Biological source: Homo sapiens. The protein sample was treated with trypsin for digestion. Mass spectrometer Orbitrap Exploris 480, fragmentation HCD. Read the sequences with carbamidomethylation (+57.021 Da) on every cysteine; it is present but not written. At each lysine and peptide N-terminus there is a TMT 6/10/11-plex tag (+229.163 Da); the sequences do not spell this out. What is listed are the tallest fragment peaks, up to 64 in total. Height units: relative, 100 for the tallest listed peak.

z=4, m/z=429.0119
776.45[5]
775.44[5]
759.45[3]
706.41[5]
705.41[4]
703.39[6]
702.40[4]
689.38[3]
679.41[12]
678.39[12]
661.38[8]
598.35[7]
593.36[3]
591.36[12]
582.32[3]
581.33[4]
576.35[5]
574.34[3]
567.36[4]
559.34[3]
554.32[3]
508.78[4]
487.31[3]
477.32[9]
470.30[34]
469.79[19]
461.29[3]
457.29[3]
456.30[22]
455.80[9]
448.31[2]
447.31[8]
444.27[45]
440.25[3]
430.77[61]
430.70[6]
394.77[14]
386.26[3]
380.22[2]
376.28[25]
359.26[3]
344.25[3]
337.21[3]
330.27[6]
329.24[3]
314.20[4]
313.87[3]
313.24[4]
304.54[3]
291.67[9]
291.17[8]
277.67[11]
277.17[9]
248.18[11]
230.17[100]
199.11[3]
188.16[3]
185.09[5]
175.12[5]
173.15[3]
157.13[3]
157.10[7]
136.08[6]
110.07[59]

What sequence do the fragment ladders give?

From precursor m/z 429.0119 and charge 4+, the neutral mass comes to 1712.018 Da.

y ladder, read from the C-terminal end, beginning with water plus a proton (19.018):
y1 376.28: +357.26 = K(+229.16)
y2 477.32: +101.04 = T
y3 591.36: +114.04 = N
y4 678.39: +87.03 = S
Last y ion to whole peptide (MH+): 1034.64 = a gap, not read here

b-ion ladder, read starting at the N-terminus, from a single proton (1.007):
b1 329.24: +328.23 = V with the terminal +229.16
b2 444.27: +115.03 = D

Between the cleavages of b 444.27 and y 678.39, by the precursor mass: 591.37 = a gap, not read here

That gives VD[591.37 Da]SNTK; these steps do not settle the rest.

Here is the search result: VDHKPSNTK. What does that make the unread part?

591.37 = HK(tmt)P (calculated 591.370)
The whole peptide comes to 1712.019 Da, against 1712.018 measured.

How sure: 99%
Annotated peaks: y1+ (376.28), y2+ (477.32), y3+ (591.36), y4+ (678.39), b1+ (329.24), b2+ (444.27), b3++ (291.17), b4++ (469.79), y3-NH3+ (574.34), internal-HKPS (679.41), H immonium (110.07), intact tag (230.17)